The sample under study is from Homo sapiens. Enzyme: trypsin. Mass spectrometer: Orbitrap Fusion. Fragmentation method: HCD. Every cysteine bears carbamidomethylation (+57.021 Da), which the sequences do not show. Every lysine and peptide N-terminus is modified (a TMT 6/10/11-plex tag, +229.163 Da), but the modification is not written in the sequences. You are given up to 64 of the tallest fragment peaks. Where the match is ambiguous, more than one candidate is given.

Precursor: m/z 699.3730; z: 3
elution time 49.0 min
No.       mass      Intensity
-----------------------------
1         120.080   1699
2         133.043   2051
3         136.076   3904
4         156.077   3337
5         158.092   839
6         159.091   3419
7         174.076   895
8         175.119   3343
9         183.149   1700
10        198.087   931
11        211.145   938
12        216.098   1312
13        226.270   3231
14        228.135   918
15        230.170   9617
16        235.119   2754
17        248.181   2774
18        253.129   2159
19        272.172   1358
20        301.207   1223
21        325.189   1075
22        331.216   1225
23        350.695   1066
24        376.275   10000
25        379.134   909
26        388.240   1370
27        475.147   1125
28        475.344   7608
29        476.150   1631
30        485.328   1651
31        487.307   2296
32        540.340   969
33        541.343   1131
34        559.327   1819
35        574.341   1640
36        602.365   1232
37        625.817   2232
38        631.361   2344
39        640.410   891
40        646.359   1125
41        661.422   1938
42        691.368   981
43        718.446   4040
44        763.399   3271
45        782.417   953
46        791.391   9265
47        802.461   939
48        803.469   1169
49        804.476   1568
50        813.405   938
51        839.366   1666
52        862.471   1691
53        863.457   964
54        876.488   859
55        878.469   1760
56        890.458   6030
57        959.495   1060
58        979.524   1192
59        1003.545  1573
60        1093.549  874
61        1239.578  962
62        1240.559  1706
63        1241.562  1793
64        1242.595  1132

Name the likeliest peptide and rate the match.
ASVSGCVINTCGWVK
Confidence: 99%
Lower-ranked matches: none found

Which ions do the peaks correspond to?
ion	m/z
y1	376.28
y2	475.34
y3	661.42
y3++	331.22
y4	718.45
y5	878.47
y6	979.52
b1	301.21
b2	388.24
b3	487.31
b4	574.34
b5	631.36
b6	791.39
b7	890.46
b8	1003.55
a6	763.40
int. NT-H2O	198.09
int. NT	216.10
int. IN	228.14
immonium C(cam)	133.04
immonium W	159.09
intact tag	230.17

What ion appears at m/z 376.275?
Ion y1 is the peak at m/z 376.275: the last residue (K), charge 1+.

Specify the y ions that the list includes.
y1, y2, y3, y4, y5 and y6.